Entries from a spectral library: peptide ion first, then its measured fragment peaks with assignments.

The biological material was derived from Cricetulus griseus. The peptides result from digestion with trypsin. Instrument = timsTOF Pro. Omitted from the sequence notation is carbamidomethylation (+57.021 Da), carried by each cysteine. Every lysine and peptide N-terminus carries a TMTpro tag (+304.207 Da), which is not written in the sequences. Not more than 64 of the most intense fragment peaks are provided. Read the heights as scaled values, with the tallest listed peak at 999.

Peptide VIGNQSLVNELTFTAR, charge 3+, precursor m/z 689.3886
120.080 466 imm. F
136.050 108
139.058 67
159.095 126
172.073 73
176.112 143
185.057 77
197.106 66
201.120 113
219.144 62
221.129 90
223.160 66
229.140 137
253.240 731
257.254 916
259.262 961
263.275 999
265.282 836
289.184 164
305.219 69
307.103 75
309.114 100
313.133 77
315.179 230
337.182 88
341.158 90
343.163 41 internal VNE
345.237 189
349.220 193
353.234 37
361.124 86
371.254 65
376.287 59 a1
395.189 99
404.281 325 b1
427.232 36
431.196 72
434.240 42
451.156 52
494.284 38
517.367 349 b2
574.386 214 b3
591.415 40
595.317 168 y5
660.444 67
708.402 188 y6
798.478 50 b5-H2O
816.488 104 b5
819.443 55 y7-H2O
837.445 182 y7
868.480 103
885.510 414 b6-H2O
903.524 213 b6
934.488 53
951.492 498 y8
957.538 36
962.463 62
1050.556 321 y9
1163.642 38 y10
1164.645 43 y10+i
1250.678 41 y11
1285.839 40
2047.223 36
2175.252 58
Match probability: 99%